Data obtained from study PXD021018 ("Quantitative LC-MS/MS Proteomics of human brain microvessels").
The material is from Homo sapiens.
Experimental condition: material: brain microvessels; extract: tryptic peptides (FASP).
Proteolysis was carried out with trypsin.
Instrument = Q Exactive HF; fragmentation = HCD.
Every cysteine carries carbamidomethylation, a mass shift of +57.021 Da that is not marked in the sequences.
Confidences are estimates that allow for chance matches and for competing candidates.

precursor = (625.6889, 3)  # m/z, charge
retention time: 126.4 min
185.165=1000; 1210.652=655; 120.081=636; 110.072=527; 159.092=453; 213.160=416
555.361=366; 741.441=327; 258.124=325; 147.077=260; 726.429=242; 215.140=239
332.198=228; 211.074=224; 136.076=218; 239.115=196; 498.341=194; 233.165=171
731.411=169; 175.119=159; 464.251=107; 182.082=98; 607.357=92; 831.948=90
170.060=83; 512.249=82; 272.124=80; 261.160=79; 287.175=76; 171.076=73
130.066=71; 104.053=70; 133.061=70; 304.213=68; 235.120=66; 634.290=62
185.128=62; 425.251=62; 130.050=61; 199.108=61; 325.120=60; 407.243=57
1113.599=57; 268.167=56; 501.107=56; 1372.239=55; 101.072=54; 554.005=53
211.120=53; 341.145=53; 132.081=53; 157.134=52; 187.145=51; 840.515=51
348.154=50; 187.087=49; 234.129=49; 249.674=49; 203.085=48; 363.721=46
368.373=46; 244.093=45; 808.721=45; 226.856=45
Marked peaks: imm H (110.072); imm W (159.092); y1 (175.119); a2 (185.165); int(TL-CO) (187.145); int(TH-CO) (211.120); b2 (213.160); int(TL) (215.140); int(HP) (235.120); int(TH) (239.115); y4++ (249.674); int(GPL) (268.167); b8++ (425.251); y4 (498.341); y5 (555.361); y6 (741.441); y15++ (831.948); y7 (840.515); y10 (1113.599); y11 (1210.652)
Candidates, best first:
#1 LVTLTHPSGEVWGPLIR 99%
Precursor mass error: +1.8 ppm | Explained intensity: 52% | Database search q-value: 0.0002 | Specificity: one end was not made by the enzyme